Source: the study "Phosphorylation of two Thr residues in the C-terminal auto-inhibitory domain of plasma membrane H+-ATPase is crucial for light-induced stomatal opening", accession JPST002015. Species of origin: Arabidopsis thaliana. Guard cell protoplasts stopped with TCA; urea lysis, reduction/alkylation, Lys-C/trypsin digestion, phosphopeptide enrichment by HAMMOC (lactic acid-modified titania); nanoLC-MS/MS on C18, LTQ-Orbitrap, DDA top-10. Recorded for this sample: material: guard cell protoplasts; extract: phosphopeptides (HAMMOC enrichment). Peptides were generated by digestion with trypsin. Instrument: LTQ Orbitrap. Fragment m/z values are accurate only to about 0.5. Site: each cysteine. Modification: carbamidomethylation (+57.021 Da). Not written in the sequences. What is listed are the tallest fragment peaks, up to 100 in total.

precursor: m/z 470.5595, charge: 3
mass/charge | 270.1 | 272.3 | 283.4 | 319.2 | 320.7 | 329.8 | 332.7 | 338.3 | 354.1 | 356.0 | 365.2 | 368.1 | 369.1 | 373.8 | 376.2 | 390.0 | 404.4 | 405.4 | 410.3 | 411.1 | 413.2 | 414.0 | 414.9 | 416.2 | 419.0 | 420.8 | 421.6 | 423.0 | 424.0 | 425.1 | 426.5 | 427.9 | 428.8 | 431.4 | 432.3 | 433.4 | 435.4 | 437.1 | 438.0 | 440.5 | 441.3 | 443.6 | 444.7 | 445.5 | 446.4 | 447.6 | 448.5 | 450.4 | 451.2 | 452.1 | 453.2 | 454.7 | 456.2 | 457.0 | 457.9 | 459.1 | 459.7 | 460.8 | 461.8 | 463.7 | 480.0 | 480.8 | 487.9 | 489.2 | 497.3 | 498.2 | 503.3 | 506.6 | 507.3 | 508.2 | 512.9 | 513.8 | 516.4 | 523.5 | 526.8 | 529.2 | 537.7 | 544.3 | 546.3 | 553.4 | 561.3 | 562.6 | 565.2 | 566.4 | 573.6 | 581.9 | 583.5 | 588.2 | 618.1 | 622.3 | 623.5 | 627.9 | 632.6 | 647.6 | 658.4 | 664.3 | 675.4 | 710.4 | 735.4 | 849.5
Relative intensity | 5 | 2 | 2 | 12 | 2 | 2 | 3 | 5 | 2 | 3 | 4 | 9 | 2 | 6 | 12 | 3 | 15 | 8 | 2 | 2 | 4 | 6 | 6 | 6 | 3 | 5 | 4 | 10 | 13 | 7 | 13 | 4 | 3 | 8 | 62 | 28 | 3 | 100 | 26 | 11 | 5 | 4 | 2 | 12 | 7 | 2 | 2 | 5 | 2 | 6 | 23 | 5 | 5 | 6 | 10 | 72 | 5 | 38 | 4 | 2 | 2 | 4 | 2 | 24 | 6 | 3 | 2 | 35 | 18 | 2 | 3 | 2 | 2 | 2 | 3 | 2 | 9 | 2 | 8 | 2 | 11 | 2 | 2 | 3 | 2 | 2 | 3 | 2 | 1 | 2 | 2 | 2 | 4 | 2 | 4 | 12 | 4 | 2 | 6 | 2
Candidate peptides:
#1 RLS[Phospho]LNANQNGSR (0.99)
Mods: phosphorylation on S3
Chemical formula: C52H93N22O22P
Theoretical neutral mass: 1408.6572 Da
Precursor mass error: -0.4 ppm
Bond coverage: 7 of 11
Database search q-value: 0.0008
Stretches of unproven order: R1-L2, L4-N5, G10-R12
Peak annotations: {"y_3": 319.2, "y_5": 561.3, "y_6": 675.4, "b_2": 270.1, "b_3": 437.1, "b_5": 664.3, "b_6": 735.4, "b_6(2+)": 368.1, "b_7": 849.5, "b_8(2+)": 489.2, "b_9(2+)": 546.3, "b_7-H3PO4(2+)": 376.2, "b_8-H3PO4(2+)": 440.5, "b_9-H3PO4(2+)": 497.3, "b_3 isotope": 438.0}